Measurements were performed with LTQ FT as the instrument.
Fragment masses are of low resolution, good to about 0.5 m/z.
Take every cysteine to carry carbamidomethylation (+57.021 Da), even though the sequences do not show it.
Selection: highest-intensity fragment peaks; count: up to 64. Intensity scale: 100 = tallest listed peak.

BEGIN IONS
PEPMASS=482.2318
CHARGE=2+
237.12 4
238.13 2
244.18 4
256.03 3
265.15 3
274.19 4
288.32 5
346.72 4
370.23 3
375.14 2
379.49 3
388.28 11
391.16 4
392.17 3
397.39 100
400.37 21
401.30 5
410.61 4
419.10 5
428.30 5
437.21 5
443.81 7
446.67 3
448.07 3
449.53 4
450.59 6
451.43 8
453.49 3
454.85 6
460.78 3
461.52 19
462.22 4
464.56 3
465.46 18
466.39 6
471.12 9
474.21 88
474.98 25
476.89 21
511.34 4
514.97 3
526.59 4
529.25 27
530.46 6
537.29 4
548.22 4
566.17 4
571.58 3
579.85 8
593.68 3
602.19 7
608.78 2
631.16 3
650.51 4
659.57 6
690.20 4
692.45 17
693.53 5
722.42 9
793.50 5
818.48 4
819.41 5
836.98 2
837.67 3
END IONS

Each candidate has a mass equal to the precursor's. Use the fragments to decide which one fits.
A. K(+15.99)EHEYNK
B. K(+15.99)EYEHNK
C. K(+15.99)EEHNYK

Option B, K(+15.99)EYEHNK.

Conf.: 90%
Assigned peaks: y2-NH3 (244.18); b2 (274.19); b3-H2O (419.10); b3 (437.21); precursor-NH3(2+) (474.21); b4-H2O (548.22); b4 (566.17); y6 (819.41)